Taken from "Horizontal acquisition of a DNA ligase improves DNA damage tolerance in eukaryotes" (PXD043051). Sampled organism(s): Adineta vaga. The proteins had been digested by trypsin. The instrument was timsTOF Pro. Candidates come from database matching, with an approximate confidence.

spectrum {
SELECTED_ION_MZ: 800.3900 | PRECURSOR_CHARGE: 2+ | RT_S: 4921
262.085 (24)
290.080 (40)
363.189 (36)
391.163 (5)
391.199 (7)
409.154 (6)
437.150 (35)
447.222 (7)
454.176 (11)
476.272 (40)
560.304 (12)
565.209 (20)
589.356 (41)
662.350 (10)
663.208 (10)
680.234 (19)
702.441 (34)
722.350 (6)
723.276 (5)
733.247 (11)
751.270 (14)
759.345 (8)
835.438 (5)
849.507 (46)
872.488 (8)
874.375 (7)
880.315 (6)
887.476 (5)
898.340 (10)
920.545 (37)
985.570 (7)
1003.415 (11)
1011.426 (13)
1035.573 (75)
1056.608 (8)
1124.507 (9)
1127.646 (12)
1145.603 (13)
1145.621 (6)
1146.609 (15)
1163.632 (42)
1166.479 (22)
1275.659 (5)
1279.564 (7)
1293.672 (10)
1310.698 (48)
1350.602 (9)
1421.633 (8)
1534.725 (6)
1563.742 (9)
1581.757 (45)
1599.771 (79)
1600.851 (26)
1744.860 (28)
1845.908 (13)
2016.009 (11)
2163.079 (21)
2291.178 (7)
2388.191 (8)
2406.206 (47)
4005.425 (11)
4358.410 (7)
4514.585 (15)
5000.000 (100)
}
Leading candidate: C[+57.0215]EFQDAFLLISEK
ID confidence: 0.99
Modifications: carbamidomethylation on C1
Formula: C72H110N16O23S
Error: +0.3 ppm
Intensity explained: 57%
Precursor neutral mass: 1598.765 Da
Residues the ladder does not order: C1-E2, S11-K13
Peak annotations: y3 at 363.19, y4 at 476.27, y5 at 589.36, y6 at 702.44, y7 at 849.51, y8 at 920.55, y9 at 1035.57, y10 at 1163.63, y11 at 1310.70, b2 at 290.08, b3 at 437.15, b4 at 565.21, b5 at 680.23, b6 at 751.27, b7 at 898.34, b8 at 1011.43, b9 at 1124.51, y10-18 at 1145.62, y10-17 at 1146.61, y11-17 at 1293.67, b5-17 at 663.21, a2 at 262.09, a3 at 409.15, a6 at 723.28, precursor at 1599.77, internal FQD at 391.16, internal DAFL at 447.22